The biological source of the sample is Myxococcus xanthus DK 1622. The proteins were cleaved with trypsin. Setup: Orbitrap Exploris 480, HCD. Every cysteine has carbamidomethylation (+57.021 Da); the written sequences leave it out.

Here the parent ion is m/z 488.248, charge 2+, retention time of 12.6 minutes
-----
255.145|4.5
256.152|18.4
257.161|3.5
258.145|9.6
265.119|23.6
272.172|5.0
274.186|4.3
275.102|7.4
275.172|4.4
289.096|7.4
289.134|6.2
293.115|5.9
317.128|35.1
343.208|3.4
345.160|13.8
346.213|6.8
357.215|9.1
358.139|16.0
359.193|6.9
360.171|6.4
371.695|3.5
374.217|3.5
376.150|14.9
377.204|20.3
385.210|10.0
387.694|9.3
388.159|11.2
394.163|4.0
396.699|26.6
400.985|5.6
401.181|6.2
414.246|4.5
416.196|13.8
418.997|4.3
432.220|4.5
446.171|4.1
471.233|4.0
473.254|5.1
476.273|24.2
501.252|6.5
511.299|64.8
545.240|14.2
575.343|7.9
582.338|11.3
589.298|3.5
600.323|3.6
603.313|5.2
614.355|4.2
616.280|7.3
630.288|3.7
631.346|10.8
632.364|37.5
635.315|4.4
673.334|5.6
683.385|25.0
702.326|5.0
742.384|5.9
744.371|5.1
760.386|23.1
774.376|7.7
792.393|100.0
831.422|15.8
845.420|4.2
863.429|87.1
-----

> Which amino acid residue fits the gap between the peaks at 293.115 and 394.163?
The two peaks differ by 101.048; this matches threonine (T), residue mass 101.048.

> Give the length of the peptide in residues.
The peptide has 9 residues.

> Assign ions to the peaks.
y2 +PR = 272.17, y3 +A = 343.21, y4 +A = 414.25, y5 +P = 511.30, y5^2 = 256.15, y6 +A = 582.34, y7 +T = 683.39, b2 +EY = 293.12, b3 +T = 394.16, y2-NH3 = 255.15, b2-H2O = 275.10, b3-H2O = 376.15, a2 = 265.12

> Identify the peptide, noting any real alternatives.
EYTAPAAPR
Match confidence: almost certain, 99%

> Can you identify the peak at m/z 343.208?
The signal at m/z 343.208 is annotated y3: the last 3 residues (APR), charge 1+.

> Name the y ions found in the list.
y2, y3, y4, y5, y6 and y7.

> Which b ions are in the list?
b2 and b3.

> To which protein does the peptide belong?
Biotin carboxyl carrier protein of acetyl-CoA carboxylase (BHS09_28860, A0AAE6KUQ6), residues 88 to 96; number of other genes with the same peptide: 1.